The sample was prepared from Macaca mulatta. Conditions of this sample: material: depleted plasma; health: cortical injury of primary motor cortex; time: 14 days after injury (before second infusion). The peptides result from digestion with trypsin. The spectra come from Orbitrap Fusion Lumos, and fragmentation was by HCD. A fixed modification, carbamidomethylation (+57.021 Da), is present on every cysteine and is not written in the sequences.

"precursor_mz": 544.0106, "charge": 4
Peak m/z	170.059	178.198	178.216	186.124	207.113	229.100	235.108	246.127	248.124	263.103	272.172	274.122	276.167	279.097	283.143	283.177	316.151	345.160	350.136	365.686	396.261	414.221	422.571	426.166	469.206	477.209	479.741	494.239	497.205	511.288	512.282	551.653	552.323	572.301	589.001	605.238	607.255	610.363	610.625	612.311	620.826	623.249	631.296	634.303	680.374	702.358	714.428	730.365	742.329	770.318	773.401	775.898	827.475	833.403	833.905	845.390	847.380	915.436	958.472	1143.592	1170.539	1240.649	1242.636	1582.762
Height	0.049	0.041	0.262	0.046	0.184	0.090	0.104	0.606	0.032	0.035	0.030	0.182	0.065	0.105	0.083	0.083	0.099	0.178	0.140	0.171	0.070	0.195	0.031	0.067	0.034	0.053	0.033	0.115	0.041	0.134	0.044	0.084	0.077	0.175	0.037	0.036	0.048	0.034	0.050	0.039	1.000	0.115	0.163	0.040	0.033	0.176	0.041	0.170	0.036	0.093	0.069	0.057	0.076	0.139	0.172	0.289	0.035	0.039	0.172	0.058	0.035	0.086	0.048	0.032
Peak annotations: {"y10++": 620.826, "a2": 246.127, "y6": 845.390, "y10+++": 414.221, "internal AY-CO": 207.113, "b2": 274.122, "b3": 345.160, "y11++": 702.358, "y9++": 572.301, "y13++ 13C": 833.905, "y7": 958.472, "y5++": 365.686, "y5": 730.365, "y4": 631.296, "internal AYD": 350.136, "y13++": 833.403, "internal PGKID": 511.288, "b5": 623.249, "y3": 494.239, "internal YD": 279.097, "internal AY": 235.108, "y4++": 316.151, "b6": 770.318, "y10": 1240.649, "internal PGK": 283.177, "internal PGKI": 396.261, "internal YDF": 426.166, "y2": 276.167, "y9": 1143.592, "y12++": 775.898, "y3-NH3": 477.209, "internal GK": 186.124, "internal AYDF": 497.205, "y10-NH3++": 612.311, "b5-H2O": 605.238, "a6": 742.329, "internal DF": 263.103, "y7++": 479.741}
Peptide matches: {"CLAYDFYPGKIDVHW[Dioxidation]TR": "high"}
Theoretical neutral mass: 2172.0099 Da; Bonds covered: 13 of 16; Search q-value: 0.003; Observed mass: 2172.013 Da; Stretches of unproven order: C1-L2, G9-K10, T16-R17